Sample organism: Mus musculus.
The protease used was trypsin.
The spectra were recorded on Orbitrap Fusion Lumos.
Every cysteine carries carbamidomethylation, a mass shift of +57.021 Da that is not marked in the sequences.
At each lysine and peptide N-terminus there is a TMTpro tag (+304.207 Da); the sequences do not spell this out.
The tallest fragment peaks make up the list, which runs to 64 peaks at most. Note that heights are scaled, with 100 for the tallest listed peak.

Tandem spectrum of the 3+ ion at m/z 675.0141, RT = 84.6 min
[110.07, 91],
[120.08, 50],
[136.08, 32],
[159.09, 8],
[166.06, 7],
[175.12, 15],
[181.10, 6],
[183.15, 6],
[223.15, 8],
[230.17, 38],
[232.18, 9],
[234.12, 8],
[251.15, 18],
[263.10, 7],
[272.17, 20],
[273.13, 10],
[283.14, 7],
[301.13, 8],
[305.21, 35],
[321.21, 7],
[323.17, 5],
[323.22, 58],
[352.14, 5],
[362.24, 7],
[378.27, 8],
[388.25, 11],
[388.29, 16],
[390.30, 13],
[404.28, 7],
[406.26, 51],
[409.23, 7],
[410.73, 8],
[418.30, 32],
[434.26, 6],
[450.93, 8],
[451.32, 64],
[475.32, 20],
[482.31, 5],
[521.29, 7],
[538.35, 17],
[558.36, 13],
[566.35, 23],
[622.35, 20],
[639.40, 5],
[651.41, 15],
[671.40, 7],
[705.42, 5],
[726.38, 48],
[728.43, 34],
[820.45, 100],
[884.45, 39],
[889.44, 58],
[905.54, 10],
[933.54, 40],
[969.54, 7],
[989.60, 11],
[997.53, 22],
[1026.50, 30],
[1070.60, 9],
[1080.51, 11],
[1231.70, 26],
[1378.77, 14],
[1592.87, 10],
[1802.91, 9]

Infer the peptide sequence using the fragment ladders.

Precursor record: m/z 675.0141 | charge 3+ | neutral mass 2022.020 Da.

Beginning at water plus a proton (19.018), read the y ions from the C-terminus:
y1 451.32: +432.30 = K(+304.21)
y2 566.35: +115.03 = D
y3 726.38: +160.03 = C(+57.02)
y4 889.44: +163.06 = Y
y5 1026.50: +137.06 = H
Taking the last y ion from MH+ leaves 996.53 = an unread stretch

b series, reading in from the N-terminus, initial value a proton (1.007):
b1 418.30: +417.29 = L/I with the terminal +304.21
b2 475.32: +57.02 = G
b3 622.35: +147.03 = M(+15.99)
b5 884.45: +262.10 = a mass that would fit D + F, or M + M
b6 997.53: +113.08 = L/I

Combined: LGM[+15.9949][262.10]LHYCDK. These steps give only the mass of each gap. L = Leu or Ile.

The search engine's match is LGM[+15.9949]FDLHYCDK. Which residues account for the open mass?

FD weighs 262.095, for the gap of 262.10.
Its calculated mass is 2022.020 Da, and the precursor gives 2022.020.

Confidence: confident
Fragment assignments:
| m/z | ion |
|---|---|
| 451.32 | y1 |
| 566.35 | y2 |
| 726.38 | y3 |
| 889.44 | y4 |
| 1026.50 | y5 |
| 418.30 | b1 |
| 475.32 | b2 |
| 622.35 | b3 |
| 884.45 | b5 |
| 997.53 | b6 |
| 558.36 | b3-CH4SO |
| 705.42 | b4-CH4SO |
| 820.45 | b5-CH4SO |
| 933.54 | b6-CH4SO |
| 1070.60 | b7-CH4SO |
| 390.30 | a1 |
| 969.54 | a6 |
| 223.15 | internal LH-CO |
| 251.15 | internal LH |
| 263.10 | internal FD |
| 273.13 | internal HY-CO |
| 301.13 | internal HY |
| 110.07 | Imm-H |
| 120.08 | Imm-F |
| 136.08 | Imm-Y |
| 305.21 | intact tag |